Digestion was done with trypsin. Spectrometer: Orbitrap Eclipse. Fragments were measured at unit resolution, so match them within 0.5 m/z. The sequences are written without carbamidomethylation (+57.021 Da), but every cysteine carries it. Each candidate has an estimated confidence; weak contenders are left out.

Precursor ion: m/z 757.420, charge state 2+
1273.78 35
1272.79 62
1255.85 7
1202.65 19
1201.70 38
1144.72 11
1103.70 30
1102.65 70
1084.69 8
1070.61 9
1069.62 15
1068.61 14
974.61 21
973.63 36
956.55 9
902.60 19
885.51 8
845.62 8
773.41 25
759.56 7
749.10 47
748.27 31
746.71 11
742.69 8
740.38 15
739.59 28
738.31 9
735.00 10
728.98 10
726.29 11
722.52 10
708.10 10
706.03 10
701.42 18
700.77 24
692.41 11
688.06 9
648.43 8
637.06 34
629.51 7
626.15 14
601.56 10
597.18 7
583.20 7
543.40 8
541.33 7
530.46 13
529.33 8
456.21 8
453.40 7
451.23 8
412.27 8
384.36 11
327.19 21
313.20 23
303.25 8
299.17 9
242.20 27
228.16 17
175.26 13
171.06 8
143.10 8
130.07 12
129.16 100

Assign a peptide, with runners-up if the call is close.
1) LKAVEAENENLRK (confident)

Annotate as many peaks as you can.
303.25: y2
530.46: y4
773.41: y6
902.60: y7
973.63: y8
1102.65: y9
1201.70: y10
601.56: y10 2+
1272.79: y11
637.06: y11 2+
242.20: b2
313.20: b3
412.27: b4
541.33: b5
129.16: y1-H2O
885.51: y7-NH3
1084.69: y9-H2O
1255.85: y11-NH3
384.36: a4
956.55: y8-NH3 or a9
748.27: prec-H2O 2+
974.61: y8 iso1
1103.70: y9 iso1
1202.65: y10 iso1
1273.78: y11 iso1

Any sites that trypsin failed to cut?
Uncut after K2 and R12; total 2.